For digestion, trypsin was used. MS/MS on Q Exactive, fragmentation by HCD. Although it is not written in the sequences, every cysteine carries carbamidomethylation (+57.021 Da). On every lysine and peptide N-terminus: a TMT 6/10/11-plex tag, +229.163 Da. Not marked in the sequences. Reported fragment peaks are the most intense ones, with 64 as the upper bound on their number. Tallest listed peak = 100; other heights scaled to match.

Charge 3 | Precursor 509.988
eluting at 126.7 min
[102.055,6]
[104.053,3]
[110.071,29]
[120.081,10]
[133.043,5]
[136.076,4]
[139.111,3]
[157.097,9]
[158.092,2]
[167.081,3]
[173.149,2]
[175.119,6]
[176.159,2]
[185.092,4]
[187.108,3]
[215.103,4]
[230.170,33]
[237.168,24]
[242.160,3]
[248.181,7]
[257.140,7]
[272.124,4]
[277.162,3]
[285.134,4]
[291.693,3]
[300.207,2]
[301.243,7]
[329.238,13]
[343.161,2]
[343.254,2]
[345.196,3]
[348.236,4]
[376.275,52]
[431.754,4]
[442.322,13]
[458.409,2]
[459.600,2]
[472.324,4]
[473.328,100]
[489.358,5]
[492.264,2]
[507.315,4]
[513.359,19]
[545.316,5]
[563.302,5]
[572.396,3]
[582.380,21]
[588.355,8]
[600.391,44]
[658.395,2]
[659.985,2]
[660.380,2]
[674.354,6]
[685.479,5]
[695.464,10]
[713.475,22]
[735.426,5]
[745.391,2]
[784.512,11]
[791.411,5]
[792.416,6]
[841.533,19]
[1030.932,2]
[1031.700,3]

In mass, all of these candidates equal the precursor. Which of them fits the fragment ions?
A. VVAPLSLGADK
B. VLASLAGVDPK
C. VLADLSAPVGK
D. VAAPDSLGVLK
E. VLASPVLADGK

The answer is B. Matched b and y fragment ions: 2 for A, 11 for B, 4 for C, 3 for D and 5 for E.

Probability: 0.99
Peak assignments: y2 = 473.328 | y1 = 376.275 | b4 = 600.391 | whole tag = 230.170 | y2^2 = 237.168 | b5 = 713.475 | b4-H2O = 582.380 | b7 = 841.533 | b3 = 513.359 | b2 = 442.322 | b1 = 329.238 | b6 = 784.512 | b5-H2O = 695.464 | internal-GV = 157.097 | y3 = 588.355 | a1 = 301.243 | a5 = 685.479 | internal-VD = 215.103 | internal-GVD = 272.124 | a4 = 572.396 | internal-VD-CO = 187.108 | internal-AGVD = 343.161